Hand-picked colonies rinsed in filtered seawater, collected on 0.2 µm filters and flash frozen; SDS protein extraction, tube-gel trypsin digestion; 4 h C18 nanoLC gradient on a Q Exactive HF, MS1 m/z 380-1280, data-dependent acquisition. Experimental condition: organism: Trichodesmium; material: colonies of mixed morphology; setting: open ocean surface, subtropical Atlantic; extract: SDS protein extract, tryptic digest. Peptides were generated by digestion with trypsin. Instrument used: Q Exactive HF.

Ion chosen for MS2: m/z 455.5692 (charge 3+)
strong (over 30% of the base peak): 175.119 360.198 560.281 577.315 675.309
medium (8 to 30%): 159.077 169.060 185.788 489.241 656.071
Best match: KWYVIDAEGQR, 0.99
Calculated mass: 1363.6884 Da; Error: -2.0 ppm; Backbone bonds with an ion: 6 of 10; Residues whose order the peaks leave open: K1-V4, G9-Q10
What each peak is:
360.198	y3
577.315	b4
675.309	y6
560.281	y5
175.119	y1
489.241	y4